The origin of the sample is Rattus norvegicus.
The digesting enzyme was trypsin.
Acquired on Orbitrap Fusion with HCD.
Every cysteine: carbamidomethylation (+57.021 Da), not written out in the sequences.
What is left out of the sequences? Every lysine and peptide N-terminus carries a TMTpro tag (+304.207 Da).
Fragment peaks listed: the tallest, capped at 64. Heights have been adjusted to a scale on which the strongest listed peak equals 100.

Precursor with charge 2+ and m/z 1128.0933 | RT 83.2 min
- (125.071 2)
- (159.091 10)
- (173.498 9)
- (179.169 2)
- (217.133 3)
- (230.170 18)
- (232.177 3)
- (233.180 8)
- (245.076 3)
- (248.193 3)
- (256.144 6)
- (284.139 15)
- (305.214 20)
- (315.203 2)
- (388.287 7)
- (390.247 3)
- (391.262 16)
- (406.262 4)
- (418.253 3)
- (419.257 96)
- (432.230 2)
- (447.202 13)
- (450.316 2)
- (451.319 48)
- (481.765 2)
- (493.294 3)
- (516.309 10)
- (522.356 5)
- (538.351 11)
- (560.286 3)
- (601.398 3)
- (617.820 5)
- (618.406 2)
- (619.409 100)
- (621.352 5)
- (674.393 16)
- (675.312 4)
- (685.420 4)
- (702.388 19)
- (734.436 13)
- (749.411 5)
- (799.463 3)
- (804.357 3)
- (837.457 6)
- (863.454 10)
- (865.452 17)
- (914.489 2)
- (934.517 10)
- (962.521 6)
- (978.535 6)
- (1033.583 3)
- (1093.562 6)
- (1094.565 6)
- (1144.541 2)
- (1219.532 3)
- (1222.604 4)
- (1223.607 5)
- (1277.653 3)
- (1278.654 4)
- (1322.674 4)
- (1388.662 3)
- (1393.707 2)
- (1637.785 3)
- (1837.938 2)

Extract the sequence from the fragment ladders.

The neutral mass is 2254.172 Da for the 2+ precursor at m/z 1128.0933.

The y series is read from the C-terminus and starts from water plus a proton (19.018):
y1 451.319: +432.301 = K(+304.21)
y2 522.356: +71.037 = A
y3 619.409: +97.053 = P
y4 734.436: +115.027 = D
y6 934.517: +200.081 = a gap that may be A + E (this step gives no order)
y7 1033.583: +99.066 = V
y9 1277.653: +244.070 = a gap that may be D + E, or M(+15.99) + P (this step gives no order)
Between the last y ion and the whole peptide (MH+): 977.53 = an unresolved gap

Here is the b series, read from the N-terminus and starting from a proton (1.007):
b1 419.257: +418.250 = N with the terminal +304.21
b2 516.309: +97.052 = P
b3 702.388: +186.079 = W
b4 865.452: +163.064 = Y
b5 978.535: +113.083 = L/I
b6 1093.562: +115.027 = D
b7 1222.604: +129.042 = E

These steps get as far as NPWYLDEV<gap 200.081>DPAK, leaving the gaps open. Read L as L or I.

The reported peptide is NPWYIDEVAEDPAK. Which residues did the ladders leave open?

- AE: calculated 200.080, observed 200.081
Total: 2254.177 Da calculated, 2254.172 Da from the precursor.

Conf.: 99%
Peak labels: 159.091 immonium W, 245.076 int. DE, 256.144 int. PW-CO, 284.139 int. PW, 305.214 tag ion, 391.262 a1, 419.257 b1, 447.202 int. PWY, 451.319 y1, 516.309 b2, 522.356 y2, 560.286 int. PWYI, 601.398 y3-H2O, 619.409 y3, 674.393 a3, 675.312 int. PWYID, 702.388 b3, 734.436 y4, 804.357 int. PWYIDE, 837.457 a4, 865.452 b4, 934.517 y6, 978.535 b5, 1033.583 y7, 1093.562 b6, 1094.565 b6 isotope, 1222.604 b7, 1223.607 b7 isotope, 1277.653 y9, 1278.654 y9 isotope
Probably co-isolated: TSQQNVSNASEGSTWNPFDDDNFSK [z=3] - 493.294 b2, 538.351 y2, 621.352 b3, 685.420 y3, 749.411 b4, 799.463 y4, 863.454 b5, 914.489 y5, 962.521 b6, 1144.541 y7, 1388.662 y9